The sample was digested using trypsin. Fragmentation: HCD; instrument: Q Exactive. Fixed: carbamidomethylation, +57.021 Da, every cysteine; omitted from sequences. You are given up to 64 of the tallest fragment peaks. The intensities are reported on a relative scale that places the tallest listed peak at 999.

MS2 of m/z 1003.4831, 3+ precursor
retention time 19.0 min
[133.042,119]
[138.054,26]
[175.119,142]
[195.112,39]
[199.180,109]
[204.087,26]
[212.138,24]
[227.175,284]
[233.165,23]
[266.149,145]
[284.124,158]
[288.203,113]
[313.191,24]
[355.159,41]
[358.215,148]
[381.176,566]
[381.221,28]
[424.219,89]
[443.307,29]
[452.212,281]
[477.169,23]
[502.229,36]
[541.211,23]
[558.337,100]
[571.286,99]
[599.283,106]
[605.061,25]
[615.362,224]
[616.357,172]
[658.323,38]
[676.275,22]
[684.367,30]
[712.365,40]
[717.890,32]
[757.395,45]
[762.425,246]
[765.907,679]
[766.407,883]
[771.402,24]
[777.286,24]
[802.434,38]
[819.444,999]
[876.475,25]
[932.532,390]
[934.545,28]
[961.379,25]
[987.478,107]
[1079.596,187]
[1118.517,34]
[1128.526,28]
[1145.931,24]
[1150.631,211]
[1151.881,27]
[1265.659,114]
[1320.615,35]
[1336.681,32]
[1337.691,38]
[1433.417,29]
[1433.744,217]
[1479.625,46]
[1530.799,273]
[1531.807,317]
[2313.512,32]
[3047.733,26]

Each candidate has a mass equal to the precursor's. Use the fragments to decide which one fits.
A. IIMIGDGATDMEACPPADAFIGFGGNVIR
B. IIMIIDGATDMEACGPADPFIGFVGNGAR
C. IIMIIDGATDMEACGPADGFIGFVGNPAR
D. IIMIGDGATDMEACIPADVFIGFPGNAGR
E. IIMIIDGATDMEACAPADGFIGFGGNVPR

The answer is A, IIMIGDGATDMEACPPADAFIGFGGNVIR.

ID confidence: high
Fragment annotation:
y8	819.444
y15++ iso1	766.407
y15++	765.907
int. PPAD	381.176
y9	932.532
y15 iso1	1531.807
b2	227.175
int. PPADA	452.212
y15	1530.799
y7	762.425
y6	615.362
y14	1433.744
y11	1150.631
y10	1079.596
int. PAD	284.124
b3	358.215
int. PPA	266.149
y1	175.119
imm C(cam)	133.042
y12	1265.659
y2	288.203
a2	199.180
b10	987.478
int. PPADAF	599.283
y5	558.337
y15-NH3++	757.395
int. PADA	355.159
int. PP	195.112
y8-NH3	802.434
y13 iso1	1337.691
int. PADAF	502.229
b11	1118.517
y13	1336.681
b8	771.402